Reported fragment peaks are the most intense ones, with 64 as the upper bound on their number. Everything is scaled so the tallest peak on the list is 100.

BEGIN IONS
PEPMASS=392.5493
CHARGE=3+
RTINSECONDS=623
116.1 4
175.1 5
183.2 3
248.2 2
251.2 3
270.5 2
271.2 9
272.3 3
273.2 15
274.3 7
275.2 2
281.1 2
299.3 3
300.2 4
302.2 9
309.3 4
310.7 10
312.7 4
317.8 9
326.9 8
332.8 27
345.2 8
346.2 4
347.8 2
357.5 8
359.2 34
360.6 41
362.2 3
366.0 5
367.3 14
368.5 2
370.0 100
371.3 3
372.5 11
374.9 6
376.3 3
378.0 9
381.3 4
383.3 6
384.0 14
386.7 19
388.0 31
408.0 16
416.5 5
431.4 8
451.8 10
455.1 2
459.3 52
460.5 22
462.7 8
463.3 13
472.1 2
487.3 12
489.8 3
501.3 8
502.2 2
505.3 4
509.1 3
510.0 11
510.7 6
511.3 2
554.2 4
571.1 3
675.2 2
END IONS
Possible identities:
1. (+229.16)-DRTDANVR	firm
Modified residues: a TMT 6/10/11-plex tag on the N-terminus
Formula: C44[13C]4H83N16[15N]O17
Matched intensity: 26%
Bonds covered: 5 of 7
Species: Mus musculus
Neutral mass: 1174.626 Da
Annotation:
ion	m/z
y1 +R	175.1
y3 +NV	388.0
y4 +A	459.3
y7^2 +RTD	416.5
b1 +(+229.16)-D	345.2
b4^2 +RTD	359.2
b6^2 +AN	451.8
b2 or b7^2	501.3
precursor-18^3	386.7

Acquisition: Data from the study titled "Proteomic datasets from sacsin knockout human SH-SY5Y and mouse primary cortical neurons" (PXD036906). Biological source: Mus musculus. The enzyme used for digestion was trypsin. MS/MS fragmentation: CID. Fragments were measured at unit resolution, so match them within 0.5 m/z.